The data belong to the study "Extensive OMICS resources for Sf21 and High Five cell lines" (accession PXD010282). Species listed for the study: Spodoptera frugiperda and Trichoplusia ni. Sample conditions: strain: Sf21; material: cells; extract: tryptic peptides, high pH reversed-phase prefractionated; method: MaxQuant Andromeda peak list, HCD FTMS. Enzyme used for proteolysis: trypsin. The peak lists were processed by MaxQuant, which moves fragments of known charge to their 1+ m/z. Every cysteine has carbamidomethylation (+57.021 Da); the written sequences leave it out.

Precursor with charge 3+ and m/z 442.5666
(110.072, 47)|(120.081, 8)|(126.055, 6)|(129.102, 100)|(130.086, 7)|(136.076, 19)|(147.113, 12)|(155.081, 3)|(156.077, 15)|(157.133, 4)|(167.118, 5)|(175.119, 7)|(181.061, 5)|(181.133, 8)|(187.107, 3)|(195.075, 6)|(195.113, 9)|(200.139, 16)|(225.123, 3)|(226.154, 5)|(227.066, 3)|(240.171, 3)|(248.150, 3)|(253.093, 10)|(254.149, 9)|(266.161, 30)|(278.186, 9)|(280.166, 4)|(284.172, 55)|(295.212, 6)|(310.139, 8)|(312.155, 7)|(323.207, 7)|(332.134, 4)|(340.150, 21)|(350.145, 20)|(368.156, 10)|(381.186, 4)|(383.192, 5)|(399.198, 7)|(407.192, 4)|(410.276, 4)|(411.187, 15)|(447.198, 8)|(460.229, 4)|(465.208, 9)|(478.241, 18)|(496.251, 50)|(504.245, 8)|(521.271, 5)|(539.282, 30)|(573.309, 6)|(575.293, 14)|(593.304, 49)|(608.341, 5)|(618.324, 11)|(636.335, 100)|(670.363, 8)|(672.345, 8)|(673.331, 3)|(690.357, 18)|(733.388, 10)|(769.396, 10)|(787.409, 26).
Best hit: [Gln->pyro-Glu]-QDLAKPPPPDHK
Conf.: 0.99
Modifications: cyclisation to pyroglutamate on the N-terminus | Molecular formula: C60H92N16O18 | Explained intensity: 83% | Bond coverage: 10 of 11 | Precursor neutral mass: 1324.678 Da | Order taken from the database: Q1-D2
Assignments: 110.072 -> imm. H | 129.102 -> y1-H2O | 130.086 -> y1-NH3 | 147.113 -> y1 | 167.118 -> int PP-CO | 195.113 -> int PP | 200.139 -> int AK | 226.154 -> int KP | 227.066 -> b2 | 253.093 -> int DH | 266.161 -> y2-H2O | 284.172 -> y2 | 310.139 -> int PPD | 312.155 -> a3 | 323.207 -> int KPP | 340.150 -> b3 | 350.145 -> int PDH | 381.186 -> y3-H2O | 383.192 -> a4 | 399.198 -> y3 | 407.192 -> int PPPD | 410.276 -> int LAKP | 411.187 -> b4 | 447.198 -> int PPDH | 478.241 -> y4-H2O | 496.251 -> y4 | 504.245 -> int PPPPD | 521.271 -> b5-H2O | 539.282 -> b5 | 575.293 -> y5-H2O | 593.304 -> y5 | 608.341 -> a6 | 618.324 -> b6-H2O | 636.335 -> b6 | 672.345 -> y6-H2O | 673.331 -> y6-NH3 | 690.357 -> y6 | 733.388 -> b7 | 769.396 -> y7-H2O | 787.409 -> y7